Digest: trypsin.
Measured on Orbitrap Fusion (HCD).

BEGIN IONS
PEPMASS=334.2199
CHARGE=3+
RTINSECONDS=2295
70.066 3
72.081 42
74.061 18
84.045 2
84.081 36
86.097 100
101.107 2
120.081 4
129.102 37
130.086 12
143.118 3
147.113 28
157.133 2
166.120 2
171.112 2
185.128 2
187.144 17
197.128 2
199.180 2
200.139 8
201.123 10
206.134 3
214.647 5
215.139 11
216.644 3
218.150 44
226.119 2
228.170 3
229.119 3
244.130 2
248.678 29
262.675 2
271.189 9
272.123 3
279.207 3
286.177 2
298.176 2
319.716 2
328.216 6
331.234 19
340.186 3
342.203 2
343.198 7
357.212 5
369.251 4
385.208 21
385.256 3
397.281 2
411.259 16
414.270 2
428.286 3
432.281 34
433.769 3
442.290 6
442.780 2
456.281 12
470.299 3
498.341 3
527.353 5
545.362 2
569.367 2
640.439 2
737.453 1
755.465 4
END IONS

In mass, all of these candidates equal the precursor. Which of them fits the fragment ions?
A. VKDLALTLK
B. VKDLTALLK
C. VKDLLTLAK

C, peptide VKDLLTLAK.

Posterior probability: 99%
Peak assignments: {"y1": 147.113, "y1++": 74.061, "y2": 218.150, "y3": 331.234, "y3++": 166.120, "y4": 432.281, "y4++": 216.644, "y5": 545.362, "b2": 228.170, "b3": 343.198, "b4": 456.281, "b5": 569.367, "y1-H2O": 129.102, "y1-NH3": 130.086, "y2-H2O": 200.139, "y2-NH3": 201.123, "y4-H2O": 414.270, "y5-H2O": 527.353, "y6-H2O": 640.439, "y7-H2O": 755.465, "y8-NH3++": 442.780, "a4": 428.286, "precursor-H2O+++": 328.216, "internal LA-CO": 157.133, "internal LA": 185.128, "internal LT-CO": 187.144, "internal LT-H2O": 197.128, "internal LT": 215.139, "internal DL": 229.119, "internal KD": 244.130, "internal TLA": 286.177, "internal DLL": 342.203, "internal KDL": 357.212, "internal KDLL": 470.299, "imm(V)": 72.081, "imm(K-NH3)": 84.081, "imm(L/I)": 86.097, "imm(K)": 101.107}